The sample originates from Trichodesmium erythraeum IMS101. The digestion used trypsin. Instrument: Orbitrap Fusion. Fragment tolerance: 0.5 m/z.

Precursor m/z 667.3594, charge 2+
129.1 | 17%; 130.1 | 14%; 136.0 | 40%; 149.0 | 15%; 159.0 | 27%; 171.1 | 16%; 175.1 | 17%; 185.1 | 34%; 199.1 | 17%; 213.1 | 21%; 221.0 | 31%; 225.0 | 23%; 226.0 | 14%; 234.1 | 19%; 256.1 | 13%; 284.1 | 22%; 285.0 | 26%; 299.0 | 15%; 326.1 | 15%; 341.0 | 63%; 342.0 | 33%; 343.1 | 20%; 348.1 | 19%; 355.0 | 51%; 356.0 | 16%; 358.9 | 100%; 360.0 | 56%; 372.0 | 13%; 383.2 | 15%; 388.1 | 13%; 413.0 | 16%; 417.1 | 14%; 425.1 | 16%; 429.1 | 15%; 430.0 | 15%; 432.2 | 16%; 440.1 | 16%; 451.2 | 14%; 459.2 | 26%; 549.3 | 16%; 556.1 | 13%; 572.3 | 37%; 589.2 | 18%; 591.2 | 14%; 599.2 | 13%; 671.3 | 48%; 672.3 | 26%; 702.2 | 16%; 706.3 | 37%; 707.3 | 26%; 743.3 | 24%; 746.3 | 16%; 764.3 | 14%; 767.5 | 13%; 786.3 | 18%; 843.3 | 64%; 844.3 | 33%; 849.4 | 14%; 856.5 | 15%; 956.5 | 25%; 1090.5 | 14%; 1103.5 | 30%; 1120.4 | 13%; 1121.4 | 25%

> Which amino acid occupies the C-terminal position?
It is arginine (R).

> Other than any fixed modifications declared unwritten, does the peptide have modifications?
No modification to report.

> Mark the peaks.
175.1 is y1+ | 459.2 is y4+ | 572.3 is y5+ | 671.3 is y6+ | 786.3 is y7+ | 843.3 is y8+ | 956.5 is y9+ | 1103.5 is y10+ | 213.1 is b2-H2O+ | 672.3 is y6+ isotope | 844.3 is y8+ isotope

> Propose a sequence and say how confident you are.
ETFLGDVIVANR
Confidence: firm

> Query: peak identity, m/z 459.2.
m/z 459.2 is identified as y4+, representing the last 4 residues (VANR), charge 1+.

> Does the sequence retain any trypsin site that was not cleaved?
Missed sites: 0.